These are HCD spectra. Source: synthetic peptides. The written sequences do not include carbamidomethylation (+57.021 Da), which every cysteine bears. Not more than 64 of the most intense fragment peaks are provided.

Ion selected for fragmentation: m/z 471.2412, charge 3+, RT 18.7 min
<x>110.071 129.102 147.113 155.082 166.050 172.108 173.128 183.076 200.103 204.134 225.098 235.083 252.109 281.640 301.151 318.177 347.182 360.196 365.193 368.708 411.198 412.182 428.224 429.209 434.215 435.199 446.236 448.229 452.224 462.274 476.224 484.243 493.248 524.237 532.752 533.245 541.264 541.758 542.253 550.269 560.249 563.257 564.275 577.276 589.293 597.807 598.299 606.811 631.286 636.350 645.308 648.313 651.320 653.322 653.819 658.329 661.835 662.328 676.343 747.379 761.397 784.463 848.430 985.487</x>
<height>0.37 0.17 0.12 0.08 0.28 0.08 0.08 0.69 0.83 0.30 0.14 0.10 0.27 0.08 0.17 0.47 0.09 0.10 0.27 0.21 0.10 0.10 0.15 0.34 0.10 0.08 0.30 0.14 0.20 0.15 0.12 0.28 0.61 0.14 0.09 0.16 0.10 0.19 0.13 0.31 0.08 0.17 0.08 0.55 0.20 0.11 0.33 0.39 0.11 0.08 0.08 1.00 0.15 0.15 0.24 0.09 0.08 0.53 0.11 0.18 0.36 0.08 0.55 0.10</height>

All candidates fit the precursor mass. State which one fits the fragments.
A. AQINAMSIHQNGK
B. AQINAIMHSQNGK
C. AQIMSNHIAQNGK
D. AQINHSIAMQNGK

AQINHSIAMQNGK (D). b and y ions matched: 9 for A, 9 for B, 9 for C and 14 for D.

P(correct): 99%
Identified fragments:
147.11 → y1
204.13 → y2
318.18 → y3
446.24 → y4
577.28 → y5
648.31 → y6
761.40 → y7
848.43 → y8
985.49 → y9
493.25 → y9++
550.27 → y10++
606.81 → y11++
200.10 → b2
651.32 → b6
129.10 → y1-H2O
301.15 → y3-NH3
428.22 → y4-H2O
429.21 → y4-NH3
560.25 → y5-NH3
631.29 → y6-NH3
484.24 → y9-H2O++
541.26 → y10-H2O++
541.76 → y10-NH3++
597.81 → y11-H2O++
598.30 → y11-NH3++
661.84 → y12-H2O++
662.33 → y12-NH3++
183.08 → b2-NH3
747.38 → b7-NH3
172.11 → a2
225.10 → internal-HS
252.11 → internal-NH
365.19 → internal-INH
452.22 → internal-INHS
110.07 → H immonium